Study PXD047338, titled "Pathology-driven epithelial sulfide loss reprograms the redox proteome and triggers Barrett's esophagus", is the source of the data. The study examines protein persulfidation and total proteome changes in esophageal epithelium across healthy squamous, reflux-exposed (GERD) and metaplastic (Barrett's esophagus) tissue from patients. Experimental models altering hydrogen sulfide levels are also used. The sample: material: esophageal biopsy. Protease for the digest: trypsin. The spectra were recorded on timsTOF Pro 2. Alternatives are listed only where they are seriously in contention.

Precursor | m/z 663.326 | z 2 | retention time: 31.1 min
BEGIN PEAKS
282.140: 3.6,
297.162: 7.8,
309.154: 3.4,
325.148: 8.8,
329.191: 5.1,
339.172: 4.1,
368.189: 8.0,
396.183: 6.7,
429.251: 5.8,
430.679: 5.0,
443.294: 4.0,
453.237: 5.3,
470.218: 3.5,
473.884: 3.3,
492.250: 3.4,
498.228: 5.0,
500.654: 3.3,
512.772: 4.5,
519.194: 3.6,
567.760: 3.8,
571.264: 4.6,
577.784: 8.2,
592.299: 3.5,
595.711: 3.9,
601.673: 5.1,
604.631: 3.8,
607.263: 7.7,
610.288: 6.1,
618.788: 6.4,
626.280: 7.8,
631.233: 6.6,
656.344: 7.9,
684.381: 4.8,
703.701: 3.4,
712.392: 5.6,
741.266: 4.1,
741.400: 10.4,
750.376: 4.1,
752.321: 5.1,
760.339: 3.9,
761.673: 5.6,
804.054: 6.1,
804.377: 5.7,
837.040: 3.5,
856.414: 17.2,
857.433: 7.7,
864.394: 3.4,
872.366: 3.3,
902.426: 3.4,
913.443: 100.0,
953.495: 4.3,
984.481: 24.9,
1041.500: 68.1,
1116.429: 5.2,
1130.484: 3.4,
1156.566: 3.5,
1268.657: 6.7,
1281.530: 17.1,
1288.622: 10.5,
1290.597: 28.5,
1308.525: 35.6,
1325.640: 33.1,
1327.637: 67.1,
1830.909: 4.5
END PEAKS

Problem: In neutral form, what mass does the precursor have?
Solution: Multiplying (m/z − 1.00728) by 2 gives a neutral mass of 1324.637 Da.

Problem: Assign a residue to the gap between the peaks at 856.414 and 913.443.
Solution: They sit 57.029 apart, and that matches glycine (G) (residue mass 57.021).

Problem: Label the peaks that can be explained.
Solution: 329.191 (y3), 684.381 (y6), 741.400 (y7), 856.414 (y8), 913.443 (y9), 984.481 (y10), 1041.500 (y11), 325.148 (b4-NH3), 396.183 (b5-NH3), 1325.640 (precursor)

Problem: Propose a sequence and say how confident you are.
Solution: GNLGAGN[Deamidated]GNLQGPR
How sure: 0.98

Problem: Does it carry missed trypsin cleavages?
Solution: There are none.

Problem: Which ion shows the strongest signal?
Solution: The ion y9 accounts for m/z 913.443: the last 9 residues (GNGNLQGPR), charge 1+.

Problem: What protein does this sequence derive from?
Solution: Matrin-3 (MATR3, P43243), residues 374 to 387.